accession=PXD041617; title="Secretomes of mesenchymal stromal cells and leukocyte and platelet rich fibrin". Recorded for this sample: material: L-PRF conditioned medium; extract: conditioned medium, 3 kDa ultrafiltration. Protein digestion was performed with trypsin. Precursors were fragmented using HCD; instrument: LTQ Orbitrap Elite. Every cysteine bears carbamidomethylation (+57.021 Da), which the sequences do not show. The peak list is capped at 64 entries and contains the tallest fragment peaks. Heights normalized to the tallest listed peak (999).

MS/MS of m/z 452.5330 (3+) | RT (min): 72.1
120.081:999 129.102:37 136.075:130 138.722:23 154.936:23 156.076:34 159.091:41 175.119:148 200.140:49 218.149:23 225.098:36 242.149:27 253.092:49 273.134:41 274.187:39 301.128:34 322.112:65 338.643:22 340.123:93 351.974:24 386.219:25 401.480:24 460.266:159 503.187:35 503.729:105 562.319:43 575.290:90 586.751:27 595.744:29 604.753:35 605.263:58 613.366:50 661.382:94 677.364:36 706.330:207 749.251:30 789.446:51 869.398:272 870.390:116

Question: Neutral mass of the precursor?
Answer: Neutral mass = 3 × (m/z − 1.00728) = 1354.577 Da.

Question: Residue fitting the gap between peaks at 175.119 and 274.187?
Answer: The two peaks differ by 99.068; this matches valine (V), residue mass 99.068.

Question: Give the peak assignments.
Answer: y1 +R = 175.12, y2 +V = 274.19, y3 +W = 460.27, y4 +D = 575.29, y5 +M = 706.33, y6 +Y = 869.40, y7(2+) +H = 503.73, y9(2+) +SD = 604.75, y9-18(2+) = 595.74, internal DH-28 = 225.10, internal DH = 253.09, internal HY-28 = 273.13, internal HY = 301.13, internal SDH-18 = 322.11, internal SDH = 340.12, internal SDHY = 503.19, F immonium = 120.08, Y immonium = 136.08, W immonium = 159.09

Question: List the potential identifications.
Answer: FSDHYMDWVR, 99%

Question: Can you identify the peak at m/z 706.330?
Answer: The signal at m/z 706.330 corresponds to y5, namely the last 5 residues (MDWVR), charge 1+.

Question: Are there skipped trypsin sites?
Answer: No.

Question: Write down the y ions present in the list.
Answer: y1, y2, y3, y4, y5, y6, y7 and y9.